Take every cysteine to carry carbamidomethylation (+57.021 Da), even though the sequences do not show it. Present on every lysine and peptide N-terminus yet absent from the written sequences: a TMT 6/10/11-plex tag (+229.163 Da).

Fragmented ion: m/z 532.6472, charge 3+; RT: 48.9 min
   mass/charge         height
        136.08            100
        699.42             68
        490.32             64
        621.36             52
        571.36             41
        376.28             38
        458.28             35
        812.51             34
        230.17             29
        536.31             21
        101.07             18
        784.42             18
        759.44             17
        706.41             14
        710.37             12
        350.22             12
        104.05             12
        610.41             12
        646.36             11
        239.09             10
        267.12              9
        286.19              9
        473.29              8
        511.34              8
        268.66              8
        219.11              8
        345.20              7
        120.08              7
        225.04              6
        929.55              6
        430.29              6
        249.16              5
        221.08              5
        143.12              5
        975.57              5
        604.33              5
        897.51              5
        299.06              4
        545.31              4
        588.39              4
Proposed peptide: DIIQLYMNK [very strong]
Formula: C67[13C]8H124N14[15N]2O19S; Calculated monoisotopic mass: 1594.9158 Da; Precursor error: +2.5 ppm; Explained intensity: 73%; Bond coverage: 8 of 8; Neutral mass: 1594.920 Da; Order not fixed by the main ion series: none
Assignments:
m/z 376.28: y1
m/z 490.32: y2
m/z 621.36: y3
m/z 784.42: y4
m/z 897.51: y5
m/z 345.20: b1
m/z 458.28: b2
m/z 571.36: b3
m/z 699.42: b4
m/z 812.51: b5
m/z 975.57: b6
m/z 473.29: y2-NH3
m/z 604.33: y3-NH3
m/z 430.29: a2
m/z 101.07: imm(Q)
m/z 104.05: imm(M)
m/z 136.08: imm(Y)
m/z 230.17: cleaved tag

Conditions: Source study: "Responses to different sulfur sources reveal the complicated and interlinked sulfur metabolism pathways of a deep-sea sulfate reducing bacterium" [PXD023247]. Taxonomy: Oceanidesulfovibrio marinus. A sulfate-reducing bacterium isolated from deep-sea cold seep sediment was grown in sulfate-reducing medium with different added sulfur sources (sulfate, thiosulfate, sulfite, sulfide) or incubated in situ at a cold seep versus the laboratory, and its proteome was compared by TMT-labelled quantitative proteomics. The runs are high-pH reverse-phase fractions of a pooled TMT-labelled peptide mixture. Enzyme used for proteolysis: trypsin. Instrument: Q Exactive Plus (fragmentation by HCD).